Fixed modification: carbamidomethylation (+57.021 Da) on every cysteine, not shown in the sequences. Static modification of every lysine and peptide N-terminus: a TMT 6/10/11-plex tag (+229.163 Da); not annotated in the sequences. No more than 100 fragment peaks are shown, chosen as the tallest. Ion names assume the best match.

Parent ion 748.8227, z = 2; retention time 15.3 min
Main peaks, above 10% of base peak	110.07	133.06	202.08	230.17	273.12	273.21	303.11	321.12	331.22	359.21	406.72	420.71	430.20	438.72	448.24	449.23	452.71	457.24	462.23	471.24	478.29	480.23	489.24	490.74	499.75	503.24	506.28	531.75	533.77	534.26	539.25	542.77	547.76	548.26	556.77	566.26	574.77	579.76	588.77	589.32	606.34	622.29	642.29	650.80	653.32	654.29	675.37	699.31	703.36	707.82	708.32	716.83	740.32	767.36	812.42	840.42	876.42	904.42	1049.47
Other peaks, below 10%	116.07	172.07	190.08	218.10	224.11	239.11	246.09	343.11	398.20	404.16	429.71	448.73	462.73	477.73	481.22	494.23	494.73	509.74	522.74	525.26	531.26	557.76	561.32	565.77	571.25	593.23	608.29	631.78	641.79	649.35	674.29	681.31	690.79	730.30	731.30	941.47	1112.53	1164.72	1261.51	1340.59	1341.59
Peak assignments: 133.06 -> y1, 190.08 -> y2, 321.12 -> y3, 593.23 -> y6, 730.30 -> y7, 359.21 -> b1, 506.28 -> b2, 653.32 -> b3, 767.36 -> b4, 904.42 -> b5, 452.71 -> b5++, 503.24 -> b6++, 531.75 -> b7++, 588.77 -> b8++, 654.29 -> b9++, 172.07 -> y2-H2O, 303.11 -> y3-H2O, 589.32 -> b3-CH4SO, 703.36 -> b4-CH4SO, 840.42 -> b5-CH4SO, 941.47 -> b6-CH4SO, 494.23 -> b6-H2O++, 494.73 -> b6-NH3++, 522.74 -> b7-H2O++, 1112.53 -> b8-CH4SO, 579.76 -> b8-H2O++, 674.29 -> b10-NH3++, 331.22 -> a1, 478.29 -> a2, 876.42 -> a5, 716.83 -> p-CH4SO++, 740.32 -> p-NH3++, 273.12 -> internal-TGN, 404.16 -> internal-TGNM, 110.07 -> imm. H, 230.17 -> intact tag
Proposed sequence: EFM[Oxidation]NHTGNMGN - very high, 99%
Chemical formula: C58[13C]4H94N17[15N]O21S2 | Error: -5.2 ppm | Matched intensity: 42% | Bonds covered: 10 of 10 | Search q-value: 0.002 | Termini: one end was not made by the enzyme

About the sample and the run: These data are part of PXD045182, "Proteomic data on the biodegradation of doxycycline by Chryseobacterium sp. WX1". The sample originates from Chryseobacterium sp. P567. Sample conditions: strain: WX1; material: cells; time: 24 h; medium: doxycycline degradation medium. Digestion was done with trypsin. Data were collected with HCD fragmentation on Orbitrap Exploris 480.